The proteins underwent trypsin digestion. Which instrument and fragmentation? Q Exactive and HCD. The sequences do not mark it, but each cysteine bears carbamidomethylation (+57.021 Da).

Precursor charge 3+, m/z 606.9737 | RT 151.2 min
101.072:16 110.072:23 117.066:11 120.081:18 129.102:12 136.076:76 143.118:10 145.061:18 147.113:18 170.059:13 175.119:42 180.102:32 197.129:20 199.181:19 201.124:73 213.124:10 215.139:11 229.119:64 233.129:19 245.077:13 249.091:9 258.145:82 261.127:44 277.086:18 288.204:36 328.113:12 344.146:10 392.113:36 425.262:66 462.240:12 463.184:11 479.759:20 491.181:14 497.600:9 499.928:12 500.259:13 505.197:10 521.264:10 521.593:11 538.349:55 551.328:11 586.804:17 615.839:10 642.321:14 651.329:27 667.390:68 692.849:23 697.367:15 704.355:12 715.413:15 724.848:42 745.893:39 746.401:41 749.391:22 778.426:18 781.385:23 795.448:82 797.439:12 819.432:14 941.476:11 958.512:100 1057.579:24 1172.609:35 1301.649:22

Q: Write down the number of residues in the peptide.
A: Number of residues: 15.

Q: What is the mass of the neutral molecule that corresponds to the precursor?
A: The neutral mass is 1817.899 Da, from (m/z − 1.00728) × 3.

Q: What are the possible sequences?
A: SGLLM[Oxidation]EDVYQELHLR
ID confidence: 99%

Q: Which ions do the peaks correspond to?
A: y7 = 958.512 | b3 = 258.145 | y6 = 795.448 | Imm-Y = 136.076 | y5 = 667.390 | y3 = 425.262 | y4 = 538.349 | internal LM[Oxidation] = 261.127 | y1 = 175.119 | y11++ = 724.848 | y2 = 288.204 | internal M[Oxidation]ED = 392.113 | y9 = 1172.609 | y10++ = 651.329 | y8 = 1057.579 | Imm-H = 110.072 | y12++ = 781.385 | y11-CH4SO++ = 692.849 | y10 = 1301.649 | y12-CH4SO++ = 749.391 | y7++ = 479.759 | b2 = 145.061 | y6-NH3 = 778.426 | internal M[Oxidation]E = 277.086 | y9++ = 586.804 | Imm-Q = 101.072 | internal M[Oxidation]EDV = 491.181 | y10-H2O++ = 642.321 | b5-H2O = 500.259 | internal ED = 245.077 | y7-NH3 = 941.476 | a2 = 117.066 | internal EDV = 344.146 | internal LM[Oxidation]ED = 505.197 | y12+++ = 521.264 | internal M[Oxidation]E-CO = 249.091